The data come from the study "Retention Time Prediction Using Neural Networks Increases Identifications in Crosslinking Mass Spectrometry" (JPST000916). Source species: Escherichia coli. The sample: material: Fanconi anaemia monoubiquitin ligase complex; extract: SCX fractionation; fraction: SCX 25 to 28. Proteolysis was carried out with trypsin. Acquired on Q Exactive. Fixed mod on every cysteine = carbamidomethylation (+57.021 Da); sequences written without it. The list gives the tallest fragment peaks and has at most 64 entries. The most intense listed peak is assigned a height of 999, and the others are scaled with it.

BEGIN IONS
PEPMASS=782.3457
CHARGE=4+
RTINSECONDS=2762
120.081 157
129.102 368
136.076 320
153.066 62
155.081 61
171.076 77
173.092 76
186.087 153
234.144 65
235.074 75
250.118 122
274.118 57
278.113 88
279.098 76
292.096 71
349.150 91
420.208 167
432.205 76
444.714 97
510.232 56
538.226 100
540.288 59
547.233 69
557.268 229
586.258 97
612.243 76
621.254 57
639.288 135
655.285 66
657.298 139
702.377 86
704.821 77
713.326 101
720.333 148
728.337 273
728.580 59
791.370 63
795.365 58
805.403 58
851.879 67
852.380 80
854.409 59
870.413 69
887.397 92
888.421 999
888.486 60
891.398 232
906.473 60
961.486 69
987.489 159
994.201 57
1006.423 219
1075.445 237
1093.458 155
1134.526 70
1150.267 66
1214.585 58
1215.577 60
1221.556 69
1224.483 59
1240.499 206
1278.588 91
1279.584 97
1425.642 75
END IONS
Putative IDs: {"AFEHTAAYDSM(+15.99)IANYFGSM(+15.99)VPAYHGESK": "secure"}
Elemental formula: C139H196N34O45S2 | Calculated mass: 3125.3535 Da | Precursor error: +0.1 ppm | Bonds covered: 20 of 27 | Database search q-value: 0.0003 | Protein: Bifunctional purine biosynthesis protein PurH (purH, Q8X611) | Location: 179-206 | Species: Escherichia coli | Stretches of unproven order: A1-T5, N14-Y15, G25-E26, S27-K28
Labelled peaks: 234.14 y2, 420.21 y4, 557.27 y5, 720.33 y6, 791.37 y7, 888.42 y8, 444.71 y8++, 987.49 y9, 1134.53 y10, 1221.56 y11, 1278.59 y12, 1425.64 y13, 713.33 y13++, 851.88 y15++, 887.40 y16++, 586.26 b5, 657.30 b6, 728.34 b7, 891.40 b8, 1006.42 b9, 1093.46 b10, 547.23 b10++, 1240.50 b11, 129.10 y1-H2O, 173.09 y3-H2O++, 870.41 y8-H2O, 1214.59 y12-CH4SO, 639.29 b6-H2O, 1075.45 b10-H2O, 538.23 b10-H2O++, 186.09 int. AN, 235.07 int. SM(+15.99), 250.12 int. NY-CO, 278.11 int. NY, 279.10 int. YD, 292.10 int. GSM(+15.99), 349.15 int. ANY, 655.29 int. PAYHGE, 120.08 F immonium, 136.08 Y immonium, 852.38 y15++ isotope, 1279.58 y12 isotope